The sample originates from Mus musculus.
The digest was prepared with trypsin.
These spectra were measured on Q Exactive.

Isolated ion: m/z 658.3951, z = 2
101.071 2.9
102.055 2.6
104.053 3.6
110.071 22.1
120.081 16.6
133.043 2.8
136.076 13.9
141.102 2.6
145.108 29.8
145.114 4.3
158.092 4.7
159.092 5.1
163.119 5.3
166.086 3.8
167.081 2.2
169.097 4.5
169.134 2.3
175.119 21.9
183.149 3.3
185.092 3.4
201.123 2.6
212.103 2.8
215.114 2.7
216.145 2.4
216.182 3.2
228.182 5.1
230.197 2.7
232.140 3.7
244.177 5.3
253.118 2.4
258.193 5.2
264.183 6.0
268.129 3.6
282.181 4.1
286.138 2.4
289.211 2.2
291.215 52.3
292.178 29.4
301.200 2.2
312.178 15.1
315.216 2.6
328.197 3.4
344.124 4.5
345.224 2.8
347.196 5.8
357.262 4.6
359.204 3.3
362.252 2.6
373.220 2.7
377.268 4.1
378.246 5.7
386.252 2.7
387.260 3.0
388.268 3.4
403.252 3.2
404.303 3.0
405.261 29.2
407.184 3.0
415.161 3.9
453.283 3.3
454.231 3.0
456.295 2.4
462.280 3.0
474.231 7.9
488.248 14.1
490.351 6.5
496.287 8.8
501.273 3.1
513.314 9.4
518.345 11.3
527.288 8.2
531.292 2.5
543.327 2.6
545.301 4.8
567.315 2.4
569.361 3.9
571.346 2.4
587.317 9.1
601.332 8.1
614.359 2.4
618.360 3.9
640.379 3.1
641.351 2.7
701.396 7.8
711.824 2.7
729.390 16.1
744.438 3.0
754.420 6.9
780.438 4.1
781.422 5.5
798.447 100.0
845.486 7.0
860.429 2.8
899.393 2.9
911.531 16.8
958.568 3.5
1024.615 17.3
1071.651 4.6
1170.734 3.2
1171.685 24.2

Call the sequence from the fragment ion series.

For the precursor at m/z 658.3951 in charge state 2+, the neutral mass is 1314.776 Da.

Take water plus a proton (19.018) as the start and read the y series from the C-terminus:
y1 175.119: +156.101 = R
y2 232.140: +57.021 = G
y3 345.224: +113.084 = L/I
y5 513.314: +168.090 = perhaps A + P (order unknown)
y6 614.359: +101.045 = T
y7 701.396: +87.037 = S
y8 798.447: +97.051 = P
y9 911.531: +113.084 = L/I
y10 1024.615: +113.084 = L/I
Last y ion to whole peptide (MH+): 291.17 = F with the terminal +144.10

Here is the b series, read from the N-terminus and starting from a proton (1.007):
b1 292.178: +291.171 = F with the terminal +144.10
b2 405.261: +113.083 = L/I
b3 518.345: +113.084 = L/I

These steps get as far as [+144.1021]-FLLPST[168.090]LGR, leaving the gaps open. Any L could be I.

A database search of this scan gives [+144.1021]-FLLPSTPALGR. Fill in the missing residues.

Gap 168.090 -> PA (168.090)
Whole peptide: calculated 1314.778 Da, measured 1314.776.

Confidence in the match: very high
Interpreted peaks: 120.081 is immonium F; 141.102 is internal-PA-CO; 145.108 is intact tag; 158.092 is y1-NH3; 167.081 is internal-PS-H2O; 169.097 is internal-PA; 175.119 is y1; 185.092 is internal-PS; 215.114 is y2-NH3; 232.140 is y2; 264.183 is a1; 268.129 is internal-PST-H2O; 282.181 is internal-PAL; 286.138 is internal-PST; 292.178 is b1; 328.197 is y3-NH3; 345.224 is y3; 377.268 is a2; 405.261 is b2; 454.231 is internal-PSTPA; 490.351 is a3; 496.287 is y5-NH3; 513.314 is y5; 518.345 is b3; 567.315 is internal-PSTPAL; 614.359 is y6; 701.396 is y7; 780.438 is y8-H2O; 781.422 is y8-NH3; 798.447 is y8; 911.531 is y9; 1024.615 is y10